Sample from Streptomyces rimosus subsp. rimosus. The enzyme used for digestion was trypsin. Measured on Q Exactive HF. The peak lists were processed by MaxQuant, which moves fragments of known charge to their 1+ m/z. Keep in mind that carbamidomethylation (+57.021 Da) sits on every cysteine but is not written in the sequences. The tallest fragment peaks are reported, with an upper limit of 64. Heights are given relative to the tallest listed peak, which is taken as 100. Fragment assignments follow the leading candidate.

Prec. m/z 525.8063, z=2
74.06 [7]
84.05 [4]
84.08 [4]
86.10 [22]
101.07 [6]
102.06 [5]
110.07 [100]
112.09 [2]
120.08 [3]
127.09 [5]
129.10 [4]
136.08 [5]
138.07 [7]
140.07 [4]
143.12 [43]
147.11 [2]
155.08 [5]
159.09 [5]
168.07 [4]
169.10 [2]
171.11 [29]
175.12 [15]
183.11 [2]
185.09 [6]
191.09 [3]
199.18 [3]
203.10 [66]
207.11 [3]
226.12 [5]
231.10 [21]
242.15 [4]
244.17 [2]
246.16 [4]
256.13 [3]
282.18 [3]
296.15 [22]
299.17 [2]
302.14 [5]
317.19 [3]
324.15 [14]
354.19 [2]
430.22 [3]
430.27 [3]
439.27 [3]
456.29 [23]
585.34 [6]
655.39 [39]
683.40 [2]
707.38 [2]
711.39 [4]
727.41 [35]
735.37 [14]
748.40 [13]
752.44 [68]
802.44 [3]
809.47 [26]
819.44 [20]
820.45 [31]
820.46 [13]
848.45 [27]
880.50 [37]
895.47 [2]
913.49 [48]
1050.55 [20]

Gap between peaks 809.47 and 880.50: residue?
Measured gap 71.03 versus residue mass 71.04: a match to alanine (A).

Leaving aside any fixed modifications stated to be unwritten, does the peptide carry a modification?
Modifications to report: none.

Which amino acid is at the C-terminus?
The residue is arginine (R).

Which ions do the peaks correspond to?
- y1, 175.12
- y2, 246.16
- y3, 317.19
- y6, 655.39
- y7, 752.44
- y8, 809.47
- y9, 880.50
- b2, 171.11
- b3, 242.15
- b4, 299.17
- a2, 143.12
- int. AGP, 226.12
- Q-17 immonium, 84.05
- L/I immonium, 86.10
- Q immonium, 101.07
- R-17 immonium, 112.09

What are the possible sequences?
AVAGPPQLAAR
ID confidence: confident

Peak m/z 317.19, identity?
That peak, m/z 317.19, is y3: the last 3 residues (AAR), charge 1+.

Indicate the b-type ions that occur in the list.
b2, b3 and b4.

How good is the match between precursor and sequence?
m/z calculated: 525.8064. Resulting error: -0.1 ppm.

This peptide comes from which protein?
Zeta-carotene-forming phytoene desaturase (carA2, A0ABY3YWC2), residues 389 to 399.